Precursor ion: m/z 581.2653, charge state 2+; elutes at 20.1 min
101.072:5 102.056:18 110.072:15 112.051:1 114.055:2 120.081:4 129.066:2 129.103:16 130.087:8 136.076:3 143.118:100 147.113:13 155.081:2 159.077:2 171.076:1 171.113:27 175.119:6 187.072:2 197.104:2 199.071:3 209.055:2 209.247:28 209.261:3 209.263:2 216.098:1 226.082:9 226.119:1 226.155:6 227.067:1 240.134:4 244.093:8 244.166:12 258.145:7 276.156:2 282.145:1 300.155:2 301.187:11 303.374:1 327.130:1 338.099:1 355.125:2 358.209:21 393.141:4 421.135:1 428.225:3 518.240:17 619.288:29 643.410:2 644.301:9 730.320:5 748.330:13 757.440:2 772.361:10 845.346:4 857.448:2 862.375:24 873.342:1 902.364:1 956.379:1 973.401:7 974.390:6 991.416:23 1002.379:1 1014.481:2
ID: GIENETC[+57.0215]GGPK
ID confidence: very high, 99%
Mods: carbamidomethylation on C7 | Elemental formula: C46H76N14O19S | Calculated monoisotopic mass: 1160.5132 Da | Share of listed intensity explained: 73% | Cleavages seen: 9 of 10 | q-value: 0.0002 | Observed mass: 1160.516 Da
Fragment annotation:
101.072 5 n/a
102.056 18 imm(E)
110.072 15 n/a
112.051 1 n/a
114.055 2 n/a
120.081 4 n/a
129.066 2 n/a
129.103 16 y1-H2O
130.087 8 y1-NH3
136.076 3 n/a
143.118 100 a2
147.113 13 y1
155.081 2 internal GP
159.077 2 n/a
171.076 1 n/a
171.113 27 b2
175.119 6 n/a
187.072 2 n/a
197.104 2 n/a
199.071 3 n/a
209.055 2 n/a
209.247 28 n/a
209.261 3 n/a
209.263 2 n/a
216.098 1 internal EN-CO
226.082 9 internal EN-H2O
226.119 1 n/a
226.155 6 y2-H2O
227.067 1 n/a
240.134 4 n/a
244.093 8 internal EN
244.166 12 y2
258.145 7 n/a
276.156 2 n/a
282.145 1 b3-H2O
300.155 2 b3
301.187 11 y3
303.374 1 n/a
327.130 1 n/a
338.099 1 n/a
355.125 2 n/a
358.209 21 y4
393.141 4 n/a
421.135 1 n/a
428.225 3 n/a
518.240 17 y5
619.288 29 y6
643.410 2 n/a
644.301 9 n/a
730.320 5 y7-H2O
748.330 13 y7
757.440 2 n/a
772.361 10 n/a
845.346 4 y8-NH3
857.448 2 n/a
862.375 24 y8
873.342 1 n/a
902.364 1 n/a
956.379 1 n/a
973.401 7 y9-H2O
974.390 6 y9-NH3
991.416 23 y9
1002.379 1 n/a
1014.481 2 n/a

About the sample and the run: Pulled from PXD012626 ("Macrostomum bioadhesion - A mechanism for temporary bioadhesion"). This sample is of Macrostomum lignano origin. The sample: strain: DV1; material: tail tissue; extract: deglycosylated. The proteins underwent trypsin digestion. Fragmentation: HCD; instrument: Q Exactive.